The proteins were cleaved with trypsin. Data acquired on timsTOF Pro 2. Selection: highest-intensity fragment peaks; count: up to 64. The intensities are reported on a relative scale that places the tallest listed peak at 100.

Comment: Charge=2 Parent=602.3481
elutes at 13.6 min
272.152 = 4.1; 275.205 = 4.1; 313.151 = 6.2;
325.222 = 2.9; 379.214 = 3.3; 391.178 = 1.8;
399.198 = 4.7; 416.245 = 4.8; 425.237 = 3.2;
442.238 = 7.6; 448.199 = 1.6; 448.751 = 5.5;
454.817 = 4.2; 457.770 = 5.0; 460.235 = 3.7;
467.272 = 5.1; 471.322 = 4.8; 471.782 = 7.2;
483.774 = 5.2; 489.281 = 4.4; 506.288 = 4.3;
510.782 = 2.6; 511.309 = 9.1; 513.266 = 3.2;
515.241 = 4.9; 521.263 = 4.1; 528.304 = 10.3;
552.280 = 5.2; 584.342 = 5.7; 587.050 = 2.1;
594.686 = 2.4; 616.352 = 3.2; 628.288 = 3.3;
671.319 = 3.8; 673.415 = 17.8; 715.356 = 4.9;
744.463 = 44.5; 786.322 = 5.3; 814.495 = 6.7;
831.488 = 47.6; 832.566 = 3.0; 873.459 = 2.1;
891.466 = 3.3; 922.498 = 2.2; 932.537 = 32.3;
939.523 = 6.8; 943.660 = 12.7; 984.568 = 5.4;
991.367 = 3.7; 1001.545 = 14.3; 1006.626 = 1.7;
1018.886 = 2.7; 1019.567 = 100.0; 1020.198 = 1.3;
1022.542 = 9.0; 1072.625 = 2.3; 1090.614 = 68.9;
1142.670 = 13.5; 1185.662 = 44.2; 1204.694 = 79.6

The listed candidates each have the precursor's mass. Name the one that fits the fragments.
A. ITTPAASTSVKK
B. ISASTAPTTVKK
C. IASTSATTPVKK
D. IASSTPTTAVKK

Chosen: C (IASTSATTPVKK). Matching b and y ions: 2 for A, 6 for B, 10 for C and 6 for D.

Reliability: confident, 99%
Peak assignments:
275.205	y2
471.322	y4
673.415	y6
744.463	y7
831.488	y8
416.245	y8++
932.537	y9
1019.567	y10
1090.614	y11
460.235	b5
457.770	y9-H2O++
1001.545	y10-H2O
442.238	b5-H2O
513.266	b6-H2O
715.356	b8-H2O
325.222	internal-PVK